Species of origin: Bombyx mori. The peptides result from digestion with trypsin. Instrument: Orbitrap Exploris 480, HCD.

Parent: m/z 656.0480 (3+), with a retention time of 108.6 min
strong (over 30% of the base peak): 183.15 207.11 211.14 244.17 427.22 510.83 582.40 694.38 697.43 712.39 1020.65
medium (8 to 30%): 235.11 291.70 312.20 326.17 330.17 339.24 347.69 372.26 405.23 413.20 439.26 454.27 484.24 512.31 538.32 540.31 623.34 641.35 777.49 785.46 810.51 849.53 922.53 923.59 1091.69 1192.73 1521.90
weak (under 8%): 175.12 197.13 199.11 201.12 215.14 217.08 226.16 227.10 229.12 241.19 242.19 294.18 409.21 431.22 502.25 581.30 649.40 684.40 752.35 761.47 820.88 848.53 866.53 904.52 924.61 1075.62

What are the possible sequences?
AYPITDLTAPLIDPLKPK
Match confidence: 99%
Lower-ranked matches: none found

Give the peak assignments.
207.11 [a2], 582.40 [y5], 183.15 [PI-CO internal], 1020.65 [y9], 211.14 [PI internal], 244.17 [y2], 427.22 [PITD internal], 697.43 [y6], 510.83 [y9++], 810.51 [y7], 339.24 [PLK internal], 439.26 [PLID internal], 235.11 [b2], 1091.69 [y10], 1192.73 [y11], 291.70 [y5++], 923.59 [y8], 540.31 [PITDL internal], 326.17 [IDP internal], 641.35 [PITDLT internal], 454.27 [DPLK internal], 372.26 [y3], 330.17 [ITD internal], 1521.90 [y14], 226.16 [y2-H2O], 229.12 [DL internal], 201.12 [DL-CO internal], 649.40 [PLIDPL internal], 431.22 [TDLT internal], 866.53 [y16++], 215.14 [IT internal], 242.19 [LK internal], 217.08 [TD internal], 197.13 [IT-H2O internal]